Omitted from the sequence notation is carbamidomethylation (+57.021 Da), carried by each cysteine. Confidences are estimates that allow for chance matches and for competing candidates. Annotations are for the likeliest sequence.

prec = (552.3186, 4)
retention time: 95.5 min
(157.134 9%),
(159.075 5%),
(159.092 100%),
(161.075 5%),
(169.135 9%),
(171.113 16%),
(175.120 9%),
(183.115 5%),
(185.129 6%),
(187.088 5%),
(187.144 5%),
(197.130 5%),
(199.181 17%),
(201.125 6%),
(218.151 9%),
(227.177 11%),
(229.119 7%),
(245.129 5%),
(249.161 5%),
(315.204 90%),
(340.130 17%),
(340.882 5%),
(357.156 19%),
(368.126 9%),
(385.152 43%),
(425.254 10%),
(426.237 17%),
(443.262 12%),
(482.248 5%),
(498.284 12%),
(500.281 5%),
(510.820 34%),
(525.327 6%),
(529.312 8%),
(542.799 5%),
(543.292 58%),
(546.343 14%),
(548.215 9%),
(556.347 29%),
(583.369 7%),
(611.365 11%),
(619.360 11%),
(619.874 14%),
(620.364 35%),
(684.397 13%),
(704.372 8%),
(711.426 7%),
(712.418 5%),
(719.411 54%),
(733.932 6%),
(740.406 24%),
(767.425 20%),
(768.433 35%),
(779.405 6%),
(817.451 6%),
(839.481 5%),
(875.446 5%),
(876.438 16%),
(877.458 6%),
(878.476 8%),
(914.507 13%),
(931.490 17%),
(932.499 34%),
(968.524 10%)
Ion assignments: y1 +R = 175.120, y4 +PRP = 525.327, y6 +SV = 711.426, y9^2 +PVI = 510.820, y9^3 = 340.882, y10^2 +A = 546.343, y11^2 +F = 619.874, y12^2 +E = 684.397, y13^2 +V = 733.932, b4 = 498.284, b5 +L = 611.365, b6 +E = 740.406, b7 +V = 839.481, b8 +E = 968.524, a5 = 583.369, a6 = 712.418
Suggested sequence: RNINLEVEFAPVISVPRPR
Reliability: almost certain, 99%
Molecular formula: C99H164N30O27 | Calculated monoisotopic mass: 2205.2382 Da | Share of listed intensity explained: 18% | Bond coverage: 10 of 18 | Observed mass: 2205.245 Da | Order taken from the database: R1-N4, P11-I13, S14-V15, P16-P18

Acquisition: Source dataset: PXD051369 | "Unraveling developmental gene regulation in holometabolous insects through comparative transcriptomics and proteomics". The sample was obtained from Bombyx mori. Experimental condition: material: whole animal; time: pupa, day 3 post-pupation; stage: pupa. Protease for the digest: trypsin. MS/MS on Orbitrap Exploris 480, fragmentation by HCD.